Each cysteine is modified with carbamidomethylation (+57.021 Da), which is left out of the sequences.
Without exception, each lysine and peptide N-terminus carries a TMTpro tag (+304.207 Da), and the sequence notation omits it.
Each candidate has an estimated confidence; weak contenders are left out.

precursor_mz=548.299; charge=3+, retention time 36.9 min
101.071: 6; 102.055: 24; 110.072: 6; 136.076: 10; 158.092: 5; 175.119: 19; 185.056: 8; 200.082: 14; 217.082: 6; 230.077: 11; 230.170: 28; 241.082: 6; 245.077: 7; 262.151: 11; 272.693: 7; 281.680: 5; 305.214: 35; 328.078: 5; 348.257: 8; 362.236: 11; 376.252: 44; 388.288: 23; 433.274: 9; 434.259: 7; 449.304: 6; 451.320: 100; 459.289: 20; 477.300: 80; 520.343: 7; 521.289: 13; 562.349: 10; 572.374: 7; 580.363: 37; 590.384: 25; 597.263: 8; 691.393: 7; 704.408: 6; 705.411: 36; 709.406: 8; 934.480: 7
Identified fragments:
- y1, 451.32
- y2, 580.36
- y3, 709.41
- b1, 376.25
- b2, 477.30
- b3, 590.38
- b4, 705.41
- b6, 934.48
- y2-H2O, 562.35
- y2-H2O^2+, 281.68
- y3-H2O, 691.39
- b2-H2O, 459.29
- b3-H2O, 572.37
- a1, 348.26
- a2, 449.30
- int. DE-CO, 217.08
- int. DN, 230.08
- int. DE, 245.08
- immonium E, 102.06
- cleaved tag, 305.21
Top candidate: ATLDNDEEK, very strong, 99%
Modified residues: only the fixed ones
Elemental formula: C57[13C]14H117N13[15N]4O26
Calculated mass: 1641.8707 Da
Protein: Chaperonin 60 subunit beta 1, chloroplastic (CPN60B1, P21240)
Stretches of unproven order: N5-D6

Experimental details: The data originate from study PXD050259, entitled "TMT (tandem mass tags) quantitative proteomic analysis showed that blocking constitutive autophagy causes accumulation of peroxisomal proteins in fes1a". Sample origin: Arabidopsis thaliana. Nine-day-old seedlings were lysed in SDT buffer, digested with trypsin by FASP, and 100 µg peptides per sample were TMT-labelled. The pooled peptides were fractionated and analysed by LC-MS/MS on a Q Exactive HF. Experimental condition: material: seedlings; medium: MS solid medium. Enzyme: trypsin. Instrument: Q Exactive HF (fragmentation by HCD).